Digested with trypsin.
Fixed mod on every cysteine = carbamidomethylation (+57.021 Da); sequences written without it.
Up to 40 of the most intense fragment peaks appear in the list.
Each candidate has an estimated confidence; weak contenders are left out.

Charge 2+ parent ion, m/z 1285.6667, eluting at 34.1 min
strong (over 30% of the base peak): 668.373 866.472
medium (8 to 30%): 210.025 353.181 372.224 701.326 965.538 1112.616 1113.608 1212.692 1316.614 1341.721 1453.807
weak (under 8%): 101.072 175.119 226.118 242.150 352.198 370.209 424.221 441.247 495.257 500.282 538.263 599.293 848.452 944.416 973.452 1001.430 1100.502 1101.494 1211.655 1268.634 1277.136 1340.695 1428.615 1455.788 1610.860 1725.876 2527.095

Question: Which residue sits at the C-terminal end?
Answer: Lysine (K).

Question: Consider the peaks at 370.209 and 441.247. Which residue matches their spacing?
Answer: It works out to 71.038, which fits alanine (A) (residue mass 71.037).

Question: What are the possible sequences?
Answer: QIQANYQDGVLEVFVPTPAGAPQK
Confidence in the match: 0.99

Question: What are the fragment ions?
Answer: 866.47 = y9+; 668.37 = y7+; 372.22 = y3+; 701.33 = b6-NH3+; 965.54 = y10+; 1453.81 = y14+; 353.18 = b3-NH3+; 1112.62 = y11+; 495.26 = internal-PTPAGA; 538.26 = b5-NH3+; 944.42 = b8-NH3+; 500.28 = y5+; 226.12 = internal-PQ; 101.07 = a1+; 1100.50 = b10-NH3+; 242.15 = b2+; 424.22 = b4-NH3+; 370.21 = b3+; 352.20 = b3-H2O+; 441.25 = b4+; 1001.43 = b9-NH3+

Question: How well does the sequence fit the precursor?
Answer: That is an error of +0.5 ppm, since the calculated m/z is 1285.6661.